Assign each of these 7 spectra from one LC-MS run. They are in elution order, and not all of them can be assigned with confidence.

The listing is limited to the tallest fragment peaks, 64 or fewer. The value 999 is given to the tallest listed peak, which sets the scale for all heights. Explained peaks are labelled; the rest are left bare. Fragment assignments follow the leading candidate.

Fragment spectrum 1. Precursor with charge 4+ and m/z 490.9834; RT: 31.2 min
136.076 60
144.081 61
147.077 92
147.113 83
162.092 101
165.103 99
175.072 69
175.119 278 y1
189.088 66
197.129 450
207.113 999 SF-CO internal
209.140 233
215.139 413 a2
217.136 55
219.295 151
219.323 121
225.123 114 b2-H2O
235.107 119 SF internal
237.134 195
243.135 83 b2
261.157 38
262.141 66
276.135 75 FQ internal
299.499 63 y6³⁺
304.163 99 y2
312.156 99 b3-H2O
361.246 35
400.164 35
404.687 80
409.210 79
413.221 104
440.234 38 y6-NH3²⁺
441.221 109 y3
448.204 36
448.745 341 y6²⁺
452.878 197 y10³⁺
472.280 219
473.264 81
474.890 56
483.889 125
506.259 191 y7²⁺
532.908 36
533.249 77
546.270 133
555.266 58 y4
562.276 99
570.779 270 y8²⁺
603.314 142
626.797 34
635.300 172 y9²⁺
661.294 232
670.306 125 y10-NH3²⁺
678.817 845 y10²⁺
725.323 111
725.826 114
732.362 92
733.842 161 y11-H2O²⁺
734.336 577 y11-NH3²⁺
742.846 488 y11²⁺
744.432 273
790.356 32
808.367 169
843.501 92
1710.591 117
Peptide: ELSFQSEEDRK[Carbamidomethyl]NHER - leaning

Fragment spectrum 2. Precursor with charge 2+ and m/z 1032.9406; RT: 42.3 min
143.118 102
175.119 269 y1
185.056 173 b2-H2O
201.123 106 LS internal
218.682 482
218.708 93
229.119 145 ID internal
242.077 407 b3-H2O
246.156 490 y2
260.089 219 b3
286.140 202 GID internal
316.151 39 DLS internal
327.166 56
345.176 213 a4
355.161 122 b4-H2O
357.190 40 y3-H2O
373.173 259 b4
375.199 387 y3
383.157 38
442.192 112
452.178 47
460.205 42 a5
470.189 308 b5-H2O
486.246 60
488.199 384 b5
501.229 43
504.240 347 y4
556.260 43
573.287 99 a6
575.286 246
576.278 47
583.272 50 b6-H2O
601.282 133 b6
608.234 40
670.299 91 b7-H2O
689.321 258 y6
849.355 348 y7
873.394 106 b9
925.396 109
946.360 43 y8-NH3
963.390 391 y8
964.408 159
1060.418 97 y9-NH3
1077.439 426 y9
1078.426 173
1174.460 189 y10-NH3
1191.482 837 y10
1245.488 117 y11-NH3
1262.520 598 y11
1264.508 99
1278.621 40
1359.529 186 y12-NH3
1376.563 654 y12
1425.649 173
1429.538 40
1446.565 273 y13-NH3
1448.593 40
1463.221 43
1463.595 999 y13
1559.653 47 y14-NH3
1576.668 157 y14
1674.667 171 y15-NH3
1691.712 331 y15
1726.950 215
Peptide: DSGIDLSNANNNC[Carbamidomethyl]NAEEAR via the M+1 peak - confident
Formula: C78H126N28O36S; Bonds covered: 15 of 18

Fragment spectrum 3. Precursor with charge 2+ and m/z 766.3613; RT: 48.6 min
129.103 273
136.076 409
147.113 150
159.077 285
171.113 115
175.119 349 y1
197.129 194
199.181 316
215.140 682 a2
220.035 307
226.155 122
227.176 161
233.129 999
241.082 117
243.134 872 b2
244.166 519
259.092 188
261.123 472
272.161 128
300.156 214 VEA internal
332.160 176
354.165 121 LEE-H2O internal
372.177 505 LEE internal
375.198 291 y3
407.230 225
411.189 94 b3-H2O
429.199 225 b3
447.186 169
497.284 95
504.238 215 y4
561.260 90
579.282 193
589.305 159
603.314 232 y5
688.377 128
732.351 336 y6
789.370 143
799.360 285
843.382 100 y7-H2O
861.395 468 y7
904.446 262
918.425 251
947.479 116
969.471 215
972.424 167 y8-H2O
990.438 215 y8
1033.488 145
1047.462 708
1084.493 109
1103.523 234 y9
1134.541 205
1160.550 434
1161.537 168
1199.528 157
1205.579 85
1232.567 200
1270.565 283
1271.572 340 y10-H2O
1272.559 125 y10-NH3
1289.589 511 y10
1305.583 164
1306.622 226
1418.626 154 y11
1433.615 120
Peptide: IEE[Carbamidomethyl]LEEEVEAER - tentative; else IEELE[Carbamidomethyl]EEVEAER - doubtful

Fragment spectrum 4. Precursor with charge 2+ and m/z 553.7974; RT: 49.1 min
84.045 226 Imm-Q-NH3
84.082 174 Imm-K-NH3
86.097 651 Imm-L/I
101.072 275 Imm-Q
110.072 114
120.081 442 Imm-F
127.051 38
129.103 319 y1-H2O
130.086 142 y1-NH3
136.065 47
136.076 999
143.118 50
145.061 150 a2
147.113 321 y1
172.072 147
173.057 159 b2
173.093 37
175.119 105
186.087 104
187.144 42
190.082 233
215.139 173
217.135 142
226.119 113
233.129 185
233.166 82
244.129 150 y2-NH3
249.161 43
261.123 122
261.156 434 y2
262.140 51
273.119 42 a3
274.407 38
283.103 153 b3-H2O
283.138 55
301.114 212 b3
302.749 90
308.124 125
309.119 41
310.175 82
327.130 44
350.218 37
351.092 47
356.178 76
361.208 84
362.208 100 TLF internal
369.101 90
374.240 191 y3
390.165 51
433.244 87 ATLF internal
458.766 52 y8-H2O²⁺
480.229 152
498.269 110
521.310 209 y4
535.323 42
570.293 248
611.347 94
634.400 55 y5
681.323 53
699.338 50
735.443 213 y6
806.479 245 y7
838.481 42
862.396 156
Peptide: N[Deamidated]GQATLFINK - fairly confident; else NGQ[Deamidated]ATLFINK - doubtful
Formula: C49H79N13O16; Bonds covered: 8 of 9; Protein match: Protein Obscurin (Obsc, A8DYP0); Position in protein: 3026-3035

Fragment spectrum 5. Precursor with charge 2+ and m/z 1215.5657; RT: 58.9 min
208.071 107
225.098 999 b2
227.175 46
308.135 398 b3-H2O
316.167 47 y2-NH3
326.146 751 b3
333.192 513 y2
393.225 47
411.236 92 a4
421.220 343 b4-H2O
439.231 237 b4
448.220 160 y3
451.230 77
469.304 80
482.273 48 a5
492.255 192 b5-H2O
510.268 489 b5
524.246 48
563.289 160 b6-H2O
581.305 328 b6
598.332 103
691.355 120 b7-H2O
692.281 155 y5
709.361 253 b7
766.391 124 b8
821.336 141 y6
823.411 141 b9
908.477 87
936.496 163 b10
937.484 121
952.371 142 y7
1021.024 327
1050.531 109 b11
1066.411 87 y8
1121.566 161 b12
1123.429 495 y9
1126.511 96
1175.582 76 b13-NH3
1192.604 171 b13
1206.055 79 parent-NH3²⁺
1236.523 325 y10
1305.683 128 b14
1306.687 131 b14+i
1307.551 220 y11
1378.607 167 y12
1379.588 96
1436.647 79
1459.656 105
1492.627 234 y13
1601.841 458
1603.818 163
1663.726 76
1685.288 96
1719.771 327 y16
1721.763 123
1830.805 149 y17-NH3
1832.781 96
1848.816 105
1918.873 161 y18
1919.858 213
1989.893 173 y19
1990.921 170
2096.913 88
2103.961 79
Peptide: SHTIAAQGGINAALGNMEEDDWK via the M+2 peak - confident
Formula: C102H158N30O37S; Bonds covered: 19 of 22; Protein match: Succinate dehydrogenase [ubiquinone] flavoprotein subunit, mitochondrial (SdhA, Q94523); Position in protein: 95-117

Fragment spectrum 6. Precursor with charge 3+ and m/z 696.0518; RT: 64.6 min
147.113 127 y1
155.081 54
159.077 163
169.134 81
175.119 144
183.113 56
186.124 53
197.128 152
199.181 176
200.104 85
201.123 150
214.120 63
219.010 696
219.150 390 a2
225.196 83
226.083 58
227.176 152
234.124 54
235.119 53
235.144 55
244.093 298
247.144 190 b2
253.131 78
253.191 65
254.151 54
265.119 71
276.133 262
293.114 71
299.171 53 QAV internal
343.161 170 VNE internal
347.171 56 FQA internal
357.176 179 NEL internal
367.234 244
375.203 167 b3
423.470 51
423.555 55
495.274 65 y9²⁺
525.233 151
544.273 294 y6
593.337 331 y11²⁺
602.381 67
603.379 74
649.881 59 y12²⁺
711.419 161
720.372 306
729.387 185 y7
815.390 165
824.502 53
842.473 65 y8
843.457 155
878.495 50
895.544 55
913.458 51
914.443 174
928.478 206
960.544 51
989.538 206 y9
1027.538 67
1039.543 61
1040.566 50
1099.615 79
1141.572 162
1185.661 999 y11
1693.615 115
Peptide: VFQAVNELPVFLK[Carbamidomethyl]GGPADK - leaning

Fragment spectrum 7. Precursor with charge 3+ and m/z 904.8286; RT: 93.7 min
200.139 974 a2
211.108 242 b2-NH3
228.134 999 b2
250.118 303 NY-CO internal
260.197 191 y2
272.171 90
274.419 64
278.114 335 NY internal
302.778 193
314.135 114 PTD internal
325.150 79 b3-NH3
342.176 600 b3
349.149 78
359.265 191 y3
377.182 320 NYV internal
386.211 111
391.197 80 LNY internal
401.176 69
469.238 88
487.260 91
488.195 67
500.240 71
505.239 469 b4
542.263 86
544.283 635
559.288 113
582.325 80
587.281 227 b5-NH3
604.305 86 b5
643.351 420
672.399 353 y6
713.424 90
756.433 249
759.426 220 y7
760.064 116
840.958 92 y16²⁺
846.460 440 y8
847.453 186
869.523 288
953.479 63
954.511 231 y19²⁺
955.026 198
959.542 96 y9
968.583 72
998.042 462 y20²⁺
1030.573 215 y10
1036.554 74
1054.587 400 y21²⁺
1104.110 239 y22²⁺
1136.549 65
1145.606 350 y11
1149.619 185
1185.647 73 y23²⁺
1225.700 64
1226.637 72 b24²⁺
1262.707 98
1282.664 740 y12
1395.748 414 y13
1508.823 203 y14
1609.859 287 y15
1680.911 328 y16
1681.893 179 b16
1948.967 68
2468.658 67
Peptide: NLNYVISGAVATLIHDAISSPTDVIK via the M+1 peak - confident
Formula: C121H199N31O39; Bonds covered: 19 of 25; Protein match: Mitoferrin (mfrn, Q9VAY3); Position in protein: 107-132

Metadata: Material from Drosophila melanogaster was analysed. Experimental condition: material: flight muscle. The digest was prepared with trypsin. Recorded with HCD fragmentation (instrument: Q Exactive HF).